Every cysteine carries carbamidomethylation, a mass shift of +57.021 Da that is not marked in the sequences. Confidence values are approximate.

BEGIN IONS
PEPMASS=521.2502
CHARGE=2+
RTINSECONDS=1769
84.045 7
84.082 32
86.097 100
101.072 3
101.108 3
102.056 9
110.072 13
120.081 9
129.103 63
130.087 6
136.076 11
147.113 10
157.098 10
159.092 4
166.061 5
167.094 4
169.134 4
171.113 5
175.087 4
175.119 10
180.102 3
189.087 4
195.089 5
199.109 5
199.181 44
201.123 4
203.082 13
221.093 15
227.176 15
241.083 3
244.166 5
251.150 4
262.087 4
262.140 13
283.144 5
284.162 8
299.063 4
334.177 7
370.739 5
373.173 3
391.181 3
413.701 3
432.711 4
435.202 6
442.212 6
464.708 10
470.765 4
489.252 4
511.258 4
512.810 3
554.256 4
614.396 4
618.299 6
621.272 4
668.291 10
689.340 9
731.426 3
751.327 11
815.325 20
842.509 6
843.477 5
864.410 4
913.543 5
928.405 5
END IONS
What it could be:
* LLM[+15.9949]NYEDK	0.99
Modifications: oxidation on M3
Theoretical neutral mass: 1040.4848 Da
Matched intensity: 63%
Bonds covered: 6 of 7
Taxon: Homo sapiens
Measured neutral mass: 1040.486 Da
Peak annotations: 84.045 -> imm E-H2O, 84.082 -> imm K-NH3, 86.097 -> imm L/I, 101.108 -> imm K, 102.056 -> imm E, 129.103 -> y1-H2O, 130.087 -> y1-NH3, 136.076 -> imm Y, 147.113 -> y1, 199.181 -> a2, 227.176 -> b2, 262.087 -> int M[+15.9949]N, 262.140 -> y2, 373.173 -> y3-H2O, 391.181 -> y3, 432.711 -> y7-CH4SO(2+), 464.708 -> y7(2+), 489.252 -> parent-CH4SO(2+), 668.291 -> y5, 751.327 -> y6-CH4SO, 815.325 -> y6, 864.410 -> y7-CH4SO, 928.405 -> y7

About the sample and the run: organism=Homo sapiens. Nuclear extracts incubated with immobilised DNA baits; on-bead digestion, direct dimethyl labeling (forward/reverse swap) or label-free; nuclear proteomes by FASP with SAX fractionation and UPS2 spike-in; Q Exactive LC-MS/MS. Conditions of this sample: treatment: SP1 motif DNA; method: label-free; digestion: trypsin and LysC. The digest was prepared with trypsin. These are HCD spectra.